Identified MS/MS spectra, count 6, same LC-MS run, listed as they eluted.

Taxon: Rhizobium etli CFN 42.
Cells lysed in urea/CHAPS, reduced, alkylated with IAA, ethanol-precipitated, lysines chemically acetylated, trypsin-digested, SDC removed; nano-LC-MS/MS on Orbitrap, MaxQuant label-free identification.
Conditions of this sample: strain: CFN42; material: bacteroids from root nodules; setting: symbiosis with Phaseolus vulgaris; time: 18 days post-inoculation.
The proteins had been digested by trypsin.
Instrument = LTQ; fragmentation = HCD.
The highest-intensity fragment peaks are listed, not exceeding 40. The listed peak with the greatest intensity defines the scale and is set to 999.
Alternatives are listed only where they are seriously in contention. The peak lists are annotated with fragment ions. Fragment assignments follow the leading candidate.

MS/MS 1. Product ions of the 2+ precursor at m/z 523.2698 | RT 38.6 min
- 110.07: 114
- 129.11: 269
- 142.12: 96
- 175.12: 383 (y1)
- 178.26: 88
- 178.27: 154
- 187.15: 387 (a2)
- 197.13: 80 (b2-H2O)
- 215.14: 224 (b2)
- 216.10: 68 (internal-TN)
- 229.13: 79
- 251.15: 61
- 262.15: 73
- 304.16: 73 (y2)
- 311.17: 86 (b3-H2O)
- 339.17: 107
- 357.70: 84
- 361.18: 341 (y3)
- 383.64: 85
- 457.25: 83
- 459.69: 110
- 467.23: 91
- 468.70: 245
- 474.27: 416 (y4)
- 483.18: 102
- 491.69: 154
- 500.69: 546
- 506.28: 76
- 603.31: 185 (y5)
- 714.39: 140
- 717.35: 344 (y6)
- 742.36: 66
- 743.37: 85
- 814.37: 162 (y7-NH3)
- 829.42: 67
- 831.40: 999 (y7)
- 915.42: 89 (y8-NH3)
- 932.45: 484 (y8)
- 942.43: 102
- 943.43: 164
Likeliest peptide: LTNNELGER (very high, 99%)

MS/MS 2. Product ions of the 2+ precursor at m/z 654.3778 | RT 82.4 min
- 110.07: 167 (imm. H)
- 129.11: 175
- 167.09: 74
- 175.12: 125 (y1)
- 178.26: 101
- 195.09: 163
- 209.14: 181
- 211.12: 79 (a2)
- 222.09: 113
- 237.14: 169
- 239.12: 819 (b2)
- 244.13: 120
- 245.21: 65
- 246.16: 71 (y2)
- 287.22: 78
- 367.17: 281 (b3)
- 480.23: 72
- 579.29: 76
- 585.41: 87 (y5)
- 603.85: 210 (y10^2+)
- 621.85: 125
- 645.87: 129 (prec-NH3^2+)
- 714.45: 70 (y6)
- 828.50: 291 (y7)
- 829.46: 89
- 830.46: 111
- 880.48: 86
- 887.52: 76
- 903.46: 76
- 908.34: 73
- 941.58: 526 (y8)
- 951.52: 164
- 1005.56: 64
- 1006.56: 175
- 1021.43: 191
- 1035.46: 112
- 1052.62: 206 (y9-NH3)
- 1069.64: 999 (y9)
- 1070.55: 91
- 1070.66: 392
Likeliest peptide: THQLNEILIAR (very high, 99%)

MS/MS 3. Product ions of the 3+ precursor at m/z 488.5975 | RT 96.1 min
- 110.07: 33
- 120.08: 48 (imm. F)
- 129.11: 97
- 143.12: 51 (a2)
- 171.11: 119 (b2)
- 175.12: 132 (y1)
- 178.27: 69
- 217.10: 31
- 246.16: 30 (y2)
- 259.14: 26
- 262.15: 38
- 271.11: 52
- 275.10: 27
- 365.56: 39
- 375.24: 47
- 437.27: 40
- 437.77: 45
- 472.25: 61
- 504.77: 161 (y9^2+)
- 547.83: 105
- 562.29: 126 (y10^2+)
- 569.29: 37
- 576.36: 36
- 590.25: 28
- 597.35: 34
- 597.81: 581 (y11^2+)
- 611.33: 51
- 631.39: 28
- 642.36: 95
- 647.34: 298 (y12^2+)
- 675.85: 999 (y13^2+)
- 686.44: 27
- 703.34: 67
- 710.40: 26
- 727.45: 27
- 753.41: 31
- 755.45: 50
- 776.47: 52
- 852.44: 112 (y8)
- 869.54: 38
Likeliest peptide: LGVADRPGFGFTAR (very high, 99%)

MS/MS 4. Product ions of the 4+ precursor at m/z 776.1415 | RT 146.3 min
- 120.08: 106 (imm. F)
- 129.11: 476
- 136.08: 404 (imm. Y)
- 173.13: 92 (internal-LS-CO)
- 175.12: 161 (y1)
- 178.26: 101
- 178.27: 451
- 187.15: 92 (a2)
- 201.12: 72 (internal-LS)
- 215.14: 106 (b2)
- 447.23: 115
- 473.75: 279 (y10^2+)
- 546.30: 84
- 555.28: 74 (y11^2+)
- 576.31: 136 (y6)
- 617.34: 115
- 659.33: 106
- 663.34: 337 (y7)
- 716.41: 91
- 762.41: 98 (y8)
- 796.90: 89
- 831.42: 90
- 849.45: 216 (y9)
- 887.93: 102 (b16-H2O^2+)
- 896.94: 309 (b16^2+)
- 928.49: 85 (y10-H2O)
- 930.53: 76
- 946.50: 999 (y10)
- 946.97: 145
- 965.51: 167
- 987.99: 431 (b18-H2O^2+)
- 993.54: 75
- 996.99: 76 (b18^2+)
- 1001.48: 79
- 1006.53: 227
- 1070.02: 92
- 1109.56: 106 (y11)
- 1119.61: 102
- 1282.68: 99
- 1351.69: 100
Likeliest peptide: TLFHEFGHALHGMLSNVTYPSVSGTGVSR (high, 90%)

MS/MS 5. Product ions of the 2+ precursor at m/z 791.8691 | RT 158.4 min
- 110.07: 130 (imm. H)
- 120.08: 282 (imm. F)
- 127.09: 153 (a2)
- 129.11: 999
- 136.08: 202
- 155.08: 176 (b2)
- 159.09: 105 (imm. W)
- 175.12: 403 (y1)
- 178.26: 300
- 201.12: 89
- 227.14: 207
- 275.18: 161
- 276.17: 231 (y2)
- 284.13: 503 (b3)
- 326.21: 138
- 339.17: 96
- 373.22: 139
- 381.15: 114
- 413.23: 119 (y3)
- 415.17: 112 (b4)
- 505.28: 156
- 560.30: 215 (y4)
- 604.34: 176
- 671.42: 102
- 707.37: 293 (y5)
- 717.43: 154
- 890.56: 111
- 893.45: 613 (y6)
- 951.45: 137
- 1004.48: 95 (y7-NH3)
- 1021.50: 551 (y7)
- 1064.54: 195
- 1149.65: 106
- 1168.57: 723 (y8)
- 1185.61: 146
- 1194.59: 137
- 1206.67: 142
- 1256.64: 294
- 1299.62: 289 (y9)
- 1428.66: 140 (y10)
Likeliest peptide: GPEMFQWFFHTR (very high, 99%)

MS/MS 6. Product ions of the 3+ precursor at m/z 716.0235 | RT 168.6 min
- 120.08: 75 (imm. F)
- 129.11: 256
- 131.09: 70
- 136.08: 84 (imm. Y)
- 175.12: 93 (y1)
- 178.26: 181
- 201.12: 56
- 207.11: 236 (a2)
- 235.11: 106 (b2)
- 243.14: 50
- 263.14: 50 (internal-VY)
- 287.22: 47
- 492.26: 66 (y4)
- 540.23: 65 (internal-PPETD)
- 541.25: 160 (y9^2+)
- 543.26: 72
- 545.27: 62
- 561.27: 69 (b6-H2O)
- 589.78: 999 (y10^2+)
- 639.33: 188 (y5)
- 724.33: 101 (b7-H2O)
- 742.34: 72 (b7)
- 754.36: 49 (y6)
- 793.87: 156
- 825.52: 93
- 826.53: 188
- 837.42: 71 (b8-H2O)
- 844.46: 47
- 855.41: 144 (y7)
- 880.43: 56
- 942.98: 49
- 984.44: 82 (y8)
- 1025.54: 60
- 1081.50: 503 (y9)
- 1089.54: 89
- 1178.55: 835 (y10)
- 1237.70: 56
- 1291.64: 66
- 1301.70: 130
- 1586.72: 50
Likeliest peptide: SFASSVYILPPETDFGPYR (very high, 99%)